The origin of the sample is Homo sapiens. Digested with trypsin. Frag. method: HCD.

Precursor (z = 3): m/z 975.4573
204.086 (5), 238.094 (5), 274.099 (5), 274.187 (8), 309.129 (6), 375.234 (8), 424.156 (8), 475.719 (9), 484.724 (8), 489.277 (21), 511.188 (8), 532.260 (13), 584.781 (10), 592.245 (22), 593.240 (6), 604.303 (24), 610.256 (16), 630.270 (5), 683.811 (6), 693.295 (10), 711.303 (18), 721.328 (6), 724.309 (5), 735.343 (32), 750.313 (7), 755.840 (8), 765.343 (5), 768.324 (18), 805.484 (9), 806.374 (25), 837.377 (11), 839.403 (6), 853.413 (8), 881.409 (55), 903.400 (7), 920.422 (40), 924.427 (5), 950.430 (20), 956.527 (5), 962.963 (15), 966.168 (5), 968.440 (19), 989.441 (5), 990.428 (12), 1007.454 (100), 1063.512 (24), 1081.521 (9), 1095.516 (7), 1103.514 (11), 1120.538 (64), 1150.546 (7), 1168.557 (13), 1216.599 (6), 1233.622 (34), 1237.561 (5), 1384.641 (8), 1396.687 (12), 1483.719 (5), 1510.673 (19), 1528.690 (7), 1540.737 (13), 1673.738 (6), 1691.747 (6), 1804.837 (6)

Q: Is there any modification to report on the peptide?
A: Yes, report carbamylation on the N-terminus.

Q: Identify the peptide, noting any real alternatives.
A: [+43.0058]-GHADSVTGLSLSSEGSYLLSNAMDNTVR
Confidence: confident, 99%

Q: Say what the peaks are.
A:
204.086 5 ?
238.094 5 b2
274.099 5 ?
274.187 8 y2
309.129 6 b3
375.234 8 y3
424.156 8 b4
475.719 9 b10-H2O^2
484.724 8 b10^2
489.277 21 y4
511.188 8 b5
532.260 13 b11-H2O^2
584.781 10 b12^2
592.245 22 b6-H2O
593.240 6 ?
604.303 24 y5
610.256 16 b6
630.270 5 ?
683.811 6 b14-H2O^2
693.295 10 b7-H2O
711.303 18 b7
721.328 6 b15^2
724.309 5 ?
735.343 32 y6
750.313 7 b8-H2O
755.840 8 b16-H2O^2
765.343 5 ?
768.324 18 b8
805.484 9 ?
806.374 25 y7
837.377 11 b17-H2O^2
839.403 6 ?
853.413 8 a9
881.409 55 b9
903.400 7 y8-NH3
920.422 40 y8
924.427 5 ?
950.430 20 b10-H2O
956.527 5 ?
962.963 15 ?
966.168 5 ?
968.440 19 b10
989.441 5 y9-H2O
990.428 12 y9-NH3
1007.454 100 y9
1063.512 24 b11-H2O
1081.521 9 b11
1095.516 7 b22^2
1103.514 11 y10-NH3
1120.538 64 y10
1150.546 7 b12-H2O
1168.557 13 b12
1216.599 6 y11-NH3
1233.622 34 y11
1237.561 5 ?
1384.641 8 b14
1396.687 12 y12
1483.719 5 y13
1510.673 19 b16-H2O
1528.690 7 b16
1540.737 13 y14
1673.738 6 b17-H2O
1691.747 6 b17
1804.837 6 b18

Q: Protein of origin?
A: U5 small nuclear ribonucleoprotein 40 kDa protein (SNRNP40, Q96DI7), residues 233 to 260.